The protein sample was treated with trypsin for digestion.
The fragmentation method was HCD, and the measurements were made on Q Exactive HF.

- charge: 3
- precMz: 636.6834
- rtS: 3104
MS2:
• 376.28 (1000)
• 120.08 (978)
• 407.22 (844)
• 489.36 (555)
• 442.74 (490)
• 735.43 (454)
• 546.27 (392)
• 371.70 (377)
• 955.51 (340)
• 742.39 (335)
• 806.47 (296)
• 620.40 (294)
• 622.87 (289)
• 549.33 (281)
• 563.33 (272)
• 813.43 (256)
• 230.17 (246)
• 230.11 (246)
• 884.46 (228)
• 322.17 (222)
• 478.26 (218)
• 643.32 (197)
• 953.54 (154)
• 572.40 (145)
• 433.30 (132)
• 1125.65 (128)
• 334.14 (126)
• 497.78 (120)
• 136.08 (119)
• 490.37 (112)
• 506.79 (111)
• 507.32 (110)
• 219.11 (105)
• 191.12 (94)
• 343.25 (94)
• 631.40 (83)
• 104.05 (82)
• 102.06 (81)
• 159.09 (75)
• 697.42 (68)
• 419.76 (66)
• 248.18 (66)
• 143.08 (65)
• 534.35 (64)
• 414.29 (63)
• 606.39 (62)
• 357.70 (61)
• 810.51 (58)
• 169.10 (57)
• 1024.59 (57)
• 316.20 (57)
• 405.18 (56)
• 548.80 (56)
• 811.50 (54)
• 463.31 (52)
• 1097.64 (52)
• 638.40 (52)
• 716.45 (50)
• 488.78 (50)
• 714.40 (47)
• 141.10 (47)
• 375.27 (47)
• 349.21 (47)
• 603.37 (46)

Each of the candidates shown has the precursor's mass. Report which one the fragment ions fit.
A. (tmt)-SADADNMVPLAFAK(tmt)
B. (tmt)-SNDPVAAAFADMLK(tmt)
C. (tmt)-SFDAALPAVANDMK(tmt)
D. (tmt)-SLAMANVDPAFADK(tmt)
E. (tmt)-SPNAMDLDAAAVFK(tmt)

Choice B, (tmt)-SNDPVAAAFADMLK(tmt). Matched b and y ions: 1 for A, 13 for B, 2 for C, 1 for D and 1 for E.

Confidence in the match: confident
Peak assignments: y1 376.28 | y2 489.36 | y3 620.40 | y4 735.43 | y5 806.47 | y6 953.54 | y7 1024.59 | b3 546.27 | b4 643.32 | b5 742.39 | b6 813.43 | b7 884.46 | b8 955.51 | y3-NH3 603.37 | a5 714.40 | internal AA 143.08 | internal AF-CO 191.12 | internal AF 219.11 | internal FAD 334.14 | internal AFAD 405.18 | M immonium 104.05 | F immonium 120.08 | whole tag 230.17